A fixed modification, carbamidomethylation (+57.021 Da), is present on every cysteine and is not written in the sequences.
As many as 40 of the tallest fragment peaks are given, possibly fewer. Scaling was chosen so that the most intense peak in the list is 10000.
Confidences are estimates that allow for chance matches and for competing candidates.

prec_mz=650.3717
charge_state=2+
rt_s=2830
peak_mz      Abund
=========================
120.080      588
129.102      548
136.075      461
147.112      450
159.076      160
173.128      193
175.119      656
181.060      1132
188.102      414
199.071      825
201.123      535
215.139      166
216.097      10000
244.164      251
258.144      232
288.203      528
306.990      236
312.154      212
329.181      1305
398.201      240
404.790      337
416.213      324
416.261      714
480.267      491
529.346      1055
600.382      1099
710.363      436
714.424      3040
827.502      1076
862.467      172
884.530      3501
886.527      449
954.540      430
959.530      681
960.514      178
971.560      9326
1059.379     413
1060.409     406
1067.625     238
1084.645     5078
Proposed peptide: SQISGLNALQLR
Est. probability: 0.99
Other possibilities: none in contention
PTMs: none
Calculated monoisotopic mass: 1298.7306 Da
Precursor error: -1.4 ppm
Share of listed intensity explained: 84%
Bonds covered: 10 of 11
Order not shown by the fragments: S1-Q2
Annotated peaks:
- 173.128: int. IS-CO
- 175.119: y1
- 188.102: a2
- 199.071: b2-NH3
- 201.123: int. IS
- 216.097: b2
- 258.144: int. ISG
- 288.203: y2
- 312.154: b3-NH3
- 329.181: b3
- 398.201: b4-H2O
- 416.213: b4
- 416.261: y3
- 529.346: y4
- 600.382: y5
- 714.424: y6
- 827.502: y7
- 884.530: y8
- 954.540: y9-NH3
- 971.560: y9
- 1067.625: y10-NH3
- 1084.645: y10

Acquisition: The sample was sourced from Homo sapiens. Peptide fragmentation: HCD.